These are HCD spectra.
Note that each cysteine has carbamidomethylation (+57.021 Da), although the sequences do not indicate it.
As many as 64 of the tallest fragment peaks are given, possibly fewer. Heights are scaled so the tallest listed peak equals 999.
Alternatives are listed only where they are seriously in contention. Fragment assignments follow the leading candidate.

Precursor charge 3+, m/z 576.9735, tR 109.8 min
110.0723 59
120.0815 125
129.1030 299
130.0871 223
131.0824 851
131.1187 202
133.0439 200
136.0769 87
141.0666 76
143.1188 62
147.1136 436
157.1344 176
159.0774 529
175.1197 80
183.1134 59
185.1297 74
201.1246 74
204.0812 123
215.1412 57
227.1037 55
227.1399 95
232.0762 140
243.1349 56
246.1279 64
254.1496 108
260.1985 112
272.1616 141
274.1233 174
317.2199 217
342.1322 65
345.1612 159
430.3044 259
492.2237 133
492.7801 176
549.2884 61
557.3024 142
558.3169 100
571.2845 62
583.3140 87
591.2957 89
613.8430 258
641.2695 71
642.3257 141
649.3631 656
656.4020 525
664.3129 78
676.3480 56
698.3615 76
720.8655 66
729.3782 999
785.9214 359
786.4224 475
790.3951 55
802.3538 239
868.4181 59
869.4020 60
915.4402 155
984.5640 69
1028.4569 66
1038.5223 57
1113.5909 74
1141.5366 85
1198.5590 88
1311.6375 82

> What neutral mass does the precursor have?
1727.899 Da, where the mass equals 3 times (m/z − 1.00728).

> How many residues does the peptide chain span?
A total of 16 residues.

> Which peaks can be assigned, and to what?
ion	m/z
y1-H2O+	129.10
y1-NH3+	130.09
a2+	131.08
immonium C(cam)	133.04
b2-H2O+	141.07
y1+	147.11
AL-CO internal	157.13
b2+	159.08
AL internal	185.13
CA-CO internal	204.08
LE-CO internal	215.14
PE internal	227.10
CA internal	232.08
LE internal	243.13
LC-CO internal	246.13
b3-H2O+	254.15
y2+	260.20
b3+	272.16
LC internal	274.12
y3+	317.22
DPE internal	342.13
ALC internal	345.16
y4+	430.30
y9++	492.78
y10++	557.30
y11++	613.84
y12++	649.36
y6+	656.40
y13-NH3++	720.87
y13++	729.38
y14++	785.92
y14++ M+1	786.42
y10+	1113.59

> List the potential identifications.
1. SALCALEGRDPELGLK (0.99)

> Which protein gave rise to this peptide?
Elongation factor Tu, mitochondrial (TUFM, P49411), residues 222 to 237.

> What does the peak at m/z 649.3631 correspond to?
The annotation at m/z 649.3631 is y12++, which stands for the last 12 residues (ALEGRDPELGLK), charge 2+.

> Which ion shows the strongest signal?
The peak at m/z 729.3782 belongs to y13++, i.e. the last 13 residues (CALEGRDPELGLK), charge 2+.

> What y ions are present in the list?
y1, y2, y3, y4, y6, y9, y10, y11, y12, y13 and y14.